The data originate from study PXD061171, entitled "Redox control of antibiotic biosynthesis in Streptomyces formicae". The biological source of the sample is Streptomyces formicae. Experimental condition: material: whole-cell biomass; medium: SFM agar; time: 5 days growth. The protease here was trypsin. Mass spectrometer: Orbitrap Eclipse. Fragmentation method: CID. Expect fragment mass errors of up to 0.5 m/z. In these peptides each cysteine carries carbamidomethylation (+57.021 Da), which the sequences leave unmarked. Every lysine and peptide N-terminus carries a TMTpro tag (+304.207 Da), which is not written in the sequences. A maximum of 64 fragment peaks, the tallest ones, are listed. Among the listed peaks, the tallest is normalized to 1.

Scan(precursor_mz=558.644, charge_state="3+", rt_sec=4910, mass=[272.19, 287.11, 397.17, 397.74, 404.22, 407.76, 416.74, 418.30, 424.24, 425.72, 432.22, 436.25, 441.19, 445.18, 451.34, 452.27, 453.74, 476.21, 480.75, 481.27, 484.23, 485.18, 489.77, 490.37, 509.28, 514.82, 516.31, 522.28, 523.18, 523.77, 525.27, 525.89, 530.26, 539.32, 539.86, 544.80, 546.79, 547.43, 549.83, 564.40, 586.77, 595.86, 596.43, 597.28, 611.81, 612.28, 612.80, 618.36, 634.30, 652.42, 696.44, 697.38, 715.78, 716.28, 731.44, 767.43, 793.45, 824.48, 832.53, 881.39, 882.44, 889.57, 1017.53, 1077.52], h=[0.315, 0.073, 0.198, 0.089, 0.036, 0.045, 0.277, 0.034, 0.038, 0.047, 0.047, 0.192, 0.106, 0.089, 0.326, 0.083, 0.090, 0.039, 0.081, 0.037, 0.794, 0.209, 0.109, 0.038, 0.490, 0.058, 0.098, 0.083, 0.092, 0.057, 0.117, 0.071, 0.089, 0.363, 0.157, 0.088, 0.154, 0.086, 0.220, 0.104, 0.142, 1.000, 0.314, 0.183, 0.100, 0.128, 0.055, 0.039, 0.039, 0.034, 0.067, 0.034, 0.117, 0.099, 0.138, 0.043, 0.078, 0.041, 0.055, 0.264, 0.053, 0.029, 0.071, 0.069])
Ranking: {"FSLDGGPVLPDPR": "99%"}
Formula: C70[13C]7H121N17[15N]2O22
Theoretical neutral mass: 1672.9109 Da
Intensity explained: 55%
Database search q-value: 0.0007
Precursor neutral mass: 1672.910 Da
Specificity: one end was not made by the enzyme
Marked peaks: b9++ = 595.86, y4 = 484.23, b2 or b8++ = 539.32, y2 = 272.19, y8-H2O++ = 416.74, b6 = 881.39, y4 M+1 = 485.18, y7++ = 397.17, y5 = 597.28, b9-H2O++ = 586.77, y12++ = 612.28, b7++ = 489.77, b6++ = 441.19, b8-H2O++ = 530.26, y9-H2O++ = 445.18, b7-H2O++ = 480.75, y7 = 793.45, b8 = 1077.52, y6 = 696.44, b6 M+1 = 882.44, b6-H2O++ = 432.22, y8++ = 425.72, b4 = 767.43, b5 = 824.48, b3-H2O = 634.30, a1 = 424.24, b3 = 652.42, y6 M+1 = 697.38